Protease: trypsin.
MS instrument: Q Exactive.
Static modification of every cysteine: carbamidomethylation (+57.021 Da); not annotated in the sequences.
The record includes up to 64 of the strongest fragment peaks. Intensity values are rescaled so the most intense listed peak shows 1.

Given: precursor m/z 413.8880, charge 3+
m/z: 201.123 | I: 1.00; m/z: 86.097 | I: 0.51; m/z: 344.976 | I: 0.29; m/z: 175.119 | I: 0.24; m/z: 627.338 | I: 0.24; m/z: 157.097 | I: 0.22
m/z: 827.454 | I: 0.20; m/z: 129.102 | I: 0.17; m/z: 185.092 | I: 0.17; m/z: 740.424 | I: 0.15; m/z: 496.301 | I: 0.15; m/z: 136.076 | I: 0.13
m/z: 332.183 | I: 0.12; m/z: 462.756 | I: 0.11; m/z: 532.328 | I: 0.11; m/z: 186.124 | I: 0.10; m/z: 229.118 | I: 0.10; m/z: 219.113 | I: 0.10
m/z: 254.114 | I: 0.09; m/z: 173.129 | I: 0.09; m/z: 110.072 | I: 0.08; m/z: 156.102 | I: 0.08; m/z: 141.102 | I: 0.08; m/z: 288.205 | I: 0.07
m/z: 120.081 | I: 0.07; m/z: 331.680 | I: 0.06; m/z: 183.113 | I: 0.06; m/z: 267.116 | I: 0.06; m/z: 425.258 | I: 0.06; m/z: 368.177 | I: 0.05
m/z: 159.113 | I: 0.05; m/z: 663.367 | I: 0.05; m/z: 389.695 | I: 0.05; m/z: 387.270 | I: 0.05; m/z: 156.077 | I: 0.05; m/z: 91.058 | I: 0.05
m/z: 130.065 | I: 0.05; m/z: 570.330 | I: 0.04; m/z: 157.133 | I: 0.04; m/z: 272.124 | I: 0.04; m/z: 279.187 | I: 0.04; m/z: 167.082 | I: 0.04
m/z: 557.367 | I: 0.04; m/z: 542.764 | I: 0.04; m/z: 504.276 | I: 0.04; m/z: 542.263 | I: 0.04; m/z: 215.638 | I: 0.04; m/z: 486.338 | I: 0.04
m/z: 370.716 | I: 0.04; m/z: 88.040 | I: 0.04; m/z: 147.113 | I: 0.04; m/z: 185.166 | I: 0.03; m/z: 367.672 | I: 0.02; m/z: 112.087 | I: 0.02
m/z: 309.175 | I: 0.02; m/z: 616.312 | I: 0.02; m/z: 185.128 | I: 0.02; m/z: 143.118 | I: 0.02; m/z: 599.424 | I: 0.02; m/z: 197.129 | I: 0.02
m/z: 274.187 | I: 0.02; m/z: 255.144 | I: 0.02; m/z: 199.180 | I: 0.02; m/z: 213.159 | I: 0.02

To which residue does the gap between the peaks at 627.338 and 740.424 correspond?
The gap equals 113.086 and corresponds to leucine or isoleucine (L/I), which has a residue mass of 113.084.

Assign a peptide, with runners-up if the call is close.
DISPSLMAHLR
Match confidence: 99%
Close rivals: -

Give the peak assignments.
86.097 imm L/I
88.040 a1
110.072 imm H
112.087 imm R-NH3
157.097 SP-CO internal
167.082 SP-H2O internal
175.119 y1
185.092 SP internal
201.123 a2
229.118 b2
254.114 SPS-H2O internal
272.124 SPS internal
288.205 y2
370.716 y6 2+
425.258 y3
462.756 y8 2+
496.301 y4
627.338 y5
740.424 y6
827.454 y7

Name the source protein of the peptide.
UPF0182 protein FRAAL6027 (FRAAL6027, Q0RD23), residues 670 to 680.

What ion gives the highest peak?
Peak m/z 201.123 -> a2: the first 2 residues (DI), charge 1+, minus CO.

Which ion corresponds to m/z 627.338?
The identity of the m/z 627.338 peak is y5: the last 5 residues (MAHLR), charge 1+.